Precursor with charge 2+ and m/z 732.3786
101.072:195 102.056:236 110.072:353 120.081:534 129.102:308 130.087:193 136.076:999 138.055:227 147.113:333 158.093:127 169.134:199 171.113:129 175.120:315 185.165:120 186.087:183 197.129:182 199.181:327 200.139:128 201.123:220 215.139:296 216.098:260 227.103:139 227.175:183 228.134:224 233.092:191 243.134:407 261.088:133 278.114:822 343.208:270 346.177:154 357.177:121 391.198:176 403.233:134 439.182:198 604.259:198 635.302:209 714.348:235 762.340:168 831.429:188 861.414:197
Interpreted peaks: 147.113 (y1) | 635.302 (y5) | 831.429 (y7) | 278.114 (b2) | 391.198 (b3) | 129.102 (y1-H2O) | 130.087 (y1-NH3) | 714.348 (y6-H2O) | 261.088 (b2-NH3) | 357.177 (int NLE) | 439.182 (int PPDE) | 102.056 (imm(E)) | 120.081 (imm(F)) | 136.076 (imm(Y))
First choice: YNLELVPPDEFK (strong)
Elemental formula: C69H102N14O21
Theoretical neutral mass: 1462.7344 Da
Matched intensity: 46%
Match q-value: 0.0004
Source protein: Protein lin-61 (lin-61, B2D6M2)
Protein positions: 494-505
Order not fixed by the main ion series: Y1-N2, E4-L5, V6-P7, P8-F11

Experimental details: The study's record names Caenorhabditis elegans and Homo sapiens. Digest: trypsin. MS instrument: Q Exactive HF | fragmentation: HCD.